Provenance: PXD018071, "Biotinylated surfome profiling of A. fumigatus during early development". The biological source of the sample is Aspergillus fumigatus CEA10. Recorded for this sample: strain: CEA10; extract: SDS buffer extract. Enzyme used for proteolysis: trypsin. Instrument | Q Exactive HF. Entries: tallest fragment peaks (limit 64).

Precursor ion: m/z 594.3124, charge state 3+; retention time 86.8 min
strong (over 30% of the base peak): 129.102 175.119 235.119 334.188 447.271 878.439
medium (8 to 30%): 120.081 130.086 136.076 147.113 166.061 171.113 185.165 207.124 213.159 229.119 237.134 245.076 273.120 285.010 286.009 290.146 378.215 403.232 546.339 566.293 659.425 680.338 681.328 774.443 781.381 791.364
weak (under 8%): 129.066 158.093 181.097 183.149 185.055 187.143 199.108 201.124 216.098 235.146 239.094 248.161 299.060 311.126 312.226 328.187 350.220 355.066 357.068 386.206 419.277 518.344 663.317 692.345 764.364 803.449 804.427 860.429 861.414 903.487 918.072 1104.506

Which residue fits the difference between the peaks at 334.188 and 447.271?
The residue matching the gap of 113.083 is leucine or isoleucine (L/I), residue mass 113.084.

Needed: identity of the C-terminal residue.
That is arginine (R).

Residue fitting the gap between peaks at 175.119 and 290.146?
The step is 115.027; aspartate (D) has residue mass 115.027 and matches it.

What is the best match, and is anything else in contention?
PHVIVLDEPTNYLDR - 0.99

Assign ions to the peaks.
{"175.12": "y1+", "290.15": "y2+", "403.23": "y3+", "566.29": "y4+", "680.34": "y5+", "781.38": "y6+", "878.44": "y7+", "235.12": "b2+", "334.19": "b3+", "447.27": "b4+", "546.34": "b5+", "659.43": "b6+", "774.44": "b7+", "903.49": "b8+", "158.09": "y1-NH3+", "273.12": "y2-NH3+", "386.21": "y3-NH3+", "663.32": "y5-NH3+", "764.36": "y6-NH3+", "860.43": "y7-H2O+", "861.41": "y7-NH3+", "1104.51": "y9-H2O+", "207.12": "a2+", "419.28": "a4+", "518.34": "a5+", "171.11": "internal PT-CO", "181.10": "internal PT-H2O", "185.17": "internal VI-CO", "199.11": "internal PT", "201.12": "internal LD-CO", "213.16": "internal VI", "216.10": "internal TN", "229.12": "internal LD", "237.13": "internal HV", "245.08": "internal DE", "312.23": "internal VIV", "328.19": "internal VLD", "350.22": "internal HVI", "136.08": "imm. Y"}

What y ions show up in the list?
y1, y2, y3, y4, y5, y6 and y7.